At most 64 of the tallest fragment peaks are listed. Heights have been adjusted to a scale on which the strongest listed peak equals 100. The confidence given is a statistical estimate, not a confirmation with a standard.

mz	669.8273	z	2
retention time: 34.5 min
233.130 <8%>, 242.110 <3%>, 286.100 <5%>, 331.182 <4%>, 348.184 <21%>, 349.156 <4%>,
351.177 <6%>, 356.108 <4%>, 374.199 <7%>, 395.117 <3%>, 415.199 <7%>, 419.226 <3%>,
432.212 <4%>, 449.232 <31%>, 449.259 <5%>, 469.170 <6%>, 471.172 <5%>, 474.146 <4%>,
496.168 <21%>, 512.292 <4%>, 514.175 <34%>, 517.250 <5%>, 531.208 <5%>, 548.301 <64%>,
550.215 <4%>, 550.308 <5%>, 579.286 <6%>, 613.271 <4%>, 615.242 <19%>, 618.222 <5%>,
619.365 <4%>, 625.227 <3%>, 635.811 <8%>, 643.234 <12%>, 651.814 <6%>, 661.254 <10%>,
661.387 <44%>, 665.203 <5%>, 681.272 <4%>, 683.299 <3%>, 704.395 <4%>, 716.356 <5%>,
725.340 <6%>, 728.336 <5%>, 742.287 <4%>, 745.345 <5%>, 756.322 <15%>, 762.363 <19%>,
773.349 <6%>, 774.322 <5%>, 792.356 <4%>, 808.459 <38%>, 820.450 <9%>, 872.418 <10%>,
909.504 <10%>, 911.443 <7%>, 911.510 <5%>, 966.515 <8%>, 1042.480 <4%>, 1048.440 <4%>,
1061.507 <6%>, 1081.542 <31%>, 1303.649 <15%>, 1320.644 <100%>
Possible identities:
* QEDGTFIVTSNK [99%]
Molecular formula: C57H91N15O22 | Mass error: -4.7 ppm | Explained intensity: 45% | Cleavages seen: 8 of 11 | Protein's organism: Flavobacterium johnsoniae | Neutral mass: 1337.640 Da | Order not fixed by the main ion series: Q1-E2, S10-K12
Peak assignments: 548.301 (y5); 661.387 (y6); 808.459 (y7); 514.175 (b5-NH3); 449.232 (y4); 1081.542 (y10); 348.184 (y3); 661.254 (b6-NH3); 909.504 (y8); 872.418 (b8-H2O); 966.515 (y9); 773.349 (b7-H2O); 774.322 (b7-NH3); 531.208 (b5); 432.212 (y4-NH3); 356.108 (b3-NH3); 419.226 (internal GTFI)

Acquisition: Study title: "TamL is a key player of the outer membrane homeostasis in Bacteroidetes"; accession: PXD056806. The sample under study is from Flavobacterium johnsoniae. Experimental condition: medium: CYE medium. The digesting enzyme was trypsin. Acquired on timsTOF Pro.